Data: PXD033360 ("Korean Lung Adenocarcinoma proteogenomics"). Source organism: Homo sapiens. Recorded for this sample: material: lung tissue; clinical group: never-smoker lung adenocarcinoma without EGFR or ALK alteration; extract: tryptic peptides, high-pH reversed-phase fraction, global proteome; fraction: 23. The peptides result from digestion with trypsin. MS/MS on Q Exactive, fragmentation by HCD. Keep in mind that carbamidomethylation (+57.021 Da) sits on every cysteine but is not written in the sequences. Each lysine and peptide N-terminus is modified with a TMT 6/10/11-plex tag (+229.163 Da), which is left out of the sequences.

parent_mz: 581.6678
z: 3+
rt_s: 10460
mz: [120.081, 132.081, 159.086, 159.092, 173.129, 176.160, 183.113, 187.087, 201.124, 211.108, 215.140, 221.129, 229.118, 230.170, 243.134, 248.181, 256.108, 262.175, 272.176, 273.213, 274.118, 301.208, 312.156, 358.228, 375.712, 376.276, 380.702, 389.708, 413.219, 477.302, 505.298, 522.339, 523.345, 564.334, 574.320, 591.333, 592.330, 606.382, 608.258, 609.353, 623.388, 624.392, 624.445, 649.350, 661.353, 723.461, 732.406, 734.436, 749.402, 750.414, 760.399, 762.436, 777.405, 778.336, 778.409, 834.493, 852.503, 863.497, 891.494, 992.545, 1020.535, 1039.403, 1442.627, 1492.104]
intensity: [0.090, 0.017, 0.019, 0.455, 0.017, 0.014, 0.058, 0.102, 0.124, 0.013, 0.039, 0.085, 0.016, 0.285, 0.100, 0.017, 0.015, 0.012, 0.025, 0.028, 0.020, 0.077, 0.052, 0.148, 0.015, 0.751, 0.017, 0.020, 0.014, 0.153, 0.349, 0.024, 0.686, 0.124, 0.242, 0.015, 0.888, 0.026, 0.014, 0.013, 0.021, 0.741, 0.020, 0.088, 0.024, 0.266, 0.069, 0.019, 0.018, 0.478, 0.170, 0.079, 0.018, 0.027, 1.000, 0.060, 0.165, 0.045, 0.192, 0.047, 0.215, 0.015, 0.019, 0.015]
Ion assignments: 778.409: b5 | 592.330: b4 | 376.276: y1 | 624.392: y3 | 523.345: y2 | 750.414: a5 | 159.092: imm. W | 505.298: b3 | 230.170: intact tag | 723.461: y4 | 574.320: b4-H2O | 1020.535: b7 | 891.494: b6 | 760.399: b5-H2O | 852.503: y5 | 477.302: a3 | 358.228: b2 | 564.334: a4 | 201.124: internal-VT | 243.134: internal-IE | 120.081: imm. F | 301.208: b1 | 834.493: y5-H2O | 183.113: internal-VT-H2O | 992.545: a7 | 863.497: a6 | 215.140: internal-IE-CO | 273.213: a1 | 606.382: y3-H2O | 274.118: internal-SW | 173.129: internal-VT-CO | 229.118: internal-EV | 256.108: internal-SW-H2O | 211.108: internal-EV-H2O | 262.175: y2^2
Call: AGFSWIEVTFK
Confidence: 99%
Mods: only the fixed ones
Molecular formula: C79[13C]8H129N15[15N]2O20
Theoretical neutral mass: 1741.9809 Da
Matched intensity: 90%
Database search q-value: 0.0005
Protein match: Inter-alpha-trypsin inhibitor heavy chain H4 (ITIH4, Q14624)
Protein positions: 778-788
Residues whose order the peaks leave open: none